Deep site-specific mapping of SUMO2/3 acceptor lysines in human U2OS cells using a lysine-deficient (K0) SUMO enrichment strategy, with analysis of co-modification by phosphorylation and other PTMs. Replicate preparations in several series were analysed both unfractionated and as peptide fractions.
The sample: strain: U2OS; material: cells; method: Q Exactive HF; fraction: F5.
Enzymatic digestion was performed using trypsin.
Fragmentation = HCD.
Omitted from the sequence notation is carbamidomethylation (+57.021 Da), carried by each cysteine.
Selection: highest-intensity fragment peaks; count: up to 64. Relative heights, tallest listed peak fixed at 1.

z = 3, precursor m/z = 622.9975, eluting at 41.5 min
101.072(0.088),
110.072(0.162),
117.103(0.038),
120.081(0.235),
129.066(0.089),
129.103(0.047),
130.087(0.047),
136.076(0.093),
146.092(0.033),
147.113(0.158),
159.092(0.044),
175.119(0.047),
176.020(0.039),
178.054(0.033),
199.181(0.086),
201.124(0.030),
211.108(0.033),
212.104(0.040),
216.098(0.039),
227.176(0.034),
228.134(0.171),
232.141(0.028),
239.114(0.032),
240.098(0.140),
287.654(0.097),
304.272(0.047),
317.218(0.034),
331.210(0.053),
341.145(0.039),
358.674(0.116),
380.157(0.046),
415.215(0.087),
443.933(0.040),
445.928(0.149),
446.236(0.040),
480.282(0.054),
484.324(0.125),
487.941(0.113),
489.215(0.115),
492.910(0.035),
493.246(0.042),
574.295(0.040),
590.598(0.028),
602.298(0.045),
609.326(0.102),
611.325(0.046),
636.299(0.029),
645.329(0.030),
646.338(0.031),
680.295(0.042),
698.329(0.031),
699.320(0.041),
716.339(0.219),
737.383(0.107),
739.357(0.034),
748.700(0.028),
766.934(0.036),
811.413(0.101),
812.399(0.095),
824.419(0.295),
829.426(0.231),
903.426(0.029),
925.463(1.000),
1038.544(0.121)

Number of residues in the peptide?
Residue count: 16.

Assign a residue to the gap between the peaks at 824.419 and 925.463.
A gap of 101.044 fits threonine (T), residue mass 101.048.

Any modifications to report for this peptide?
Nope.

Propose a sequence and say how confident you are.
VQTCINLITSQEYAVK
Confidence in the match: confident

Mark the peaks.
925.46 (y8) | 824.42 (y7) | 829.43 (b7) | 716.34 (b6) | 228.13 (b2) | 147.11 (y1) | 1038.54 (y9) | 489.22 (b4) | 737.38 (y6) | 609.33 (y5) | 811.41 (b7-H2O) | 812.40 (b7-NH3) | 136.08 (immonium Y) | 101.07 (immonium Q) | 199.18 (internal LI-CO) | 480.28 (y4) | 129.10 (y1-H2O) | 130.09 (y1-NH3) | 602.30 (b5) | 699.32 (b6-NH3) | 216.10 (internal SQ) | 317.22 (y3) | 227.18 (internal LI) | 211.11 (b2-NH3) | 698.33 (b6-H2O)

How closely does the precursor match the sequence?
Compared with the calculated m/z (622.9925), the error amounts to +8.0 ppm.